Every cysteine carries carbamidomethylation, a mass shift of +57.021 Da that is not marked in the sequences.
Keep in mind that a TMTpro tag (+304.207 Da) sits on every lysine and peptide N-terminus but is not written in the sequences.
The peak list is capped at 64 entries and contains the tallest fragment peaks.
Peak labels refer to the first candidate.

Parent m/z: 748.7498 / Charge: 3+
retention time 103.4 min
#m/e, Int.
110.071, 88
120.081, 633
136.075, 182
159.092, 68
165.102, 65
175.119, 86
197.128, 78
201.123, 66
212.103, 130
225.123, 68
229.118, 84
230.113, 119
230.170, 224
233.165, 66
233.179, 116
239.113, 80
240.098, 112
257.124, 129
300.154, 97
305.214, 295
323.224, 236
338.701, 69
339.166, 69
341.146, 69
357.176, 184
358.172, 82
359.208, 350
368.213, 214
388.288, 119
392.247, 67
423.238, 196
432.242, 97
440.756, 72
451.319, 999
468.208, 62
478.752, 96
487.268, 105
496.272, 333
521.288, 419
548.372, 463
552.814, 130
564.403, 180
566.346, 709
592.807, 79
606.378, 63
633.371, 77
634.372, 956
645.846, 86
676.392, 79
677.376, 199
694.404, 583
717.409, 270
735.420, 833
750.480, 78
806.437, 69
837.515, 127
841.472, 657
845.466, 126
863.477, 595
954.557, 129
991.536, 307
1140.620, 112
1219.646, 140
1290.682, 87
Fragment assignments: 451.319 is y_1 +K, 566.346 is y_2 +D, 694.404 is y_3 +Q, 841.472 is y_4 +F, 954.557 is y_5 +L, 1140.620 is y_7 +N(+0.98)A, 392.247 is b_1 +S, 521.288 is b_2 +E, 634.372 is b_3 +L, 735.420 is b_4 +T, 863.477 is b_5 +Q, 991.536 is b_6 +Q, 1219.646 is b_8 +LN(+0.98), 1290.682 is b_9 +A, 676.392 is y_3-H2O, 677.376 is y_3-NH3, 338.701 is y_3-H2O++, 717.409 is b_4-H2O, 845.466 is b_5-H2O, 606.378 is a_3, 201.123 is int LN(+0.98)-CO, 212.103 is int TQ-H2O, 229.118 is int LN(+0.98), 230.113 is int TQ, 257.124 is int QQ, 300.154 is int LN(+0.98)A, 357.176 is int QLN(+0.98), 358.172 is int TQQ, 120.081 is imm. F, 305.214 is tag ion
Possible identities:
1. SELTQQLN(+0.98)ALFQDK (0.99)
Chemical formula: C87[13C]14H164N20[15N]4O32
Calculated mass: 2243.2295 Da
Precursor mass error: -0.8 ppm
Share of listed intensity explained: 67%
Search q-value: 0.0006
Protein match: Apolipoprotein A-IV (APOA4, P06727)
Order not shown by the fragments: none

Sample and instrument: The sample was obtained from Homo sapiens. Protease for the digest: trypsin. Spectra were acquired by HCD fragmentation; the instrument was Orbitrap Exploris 480.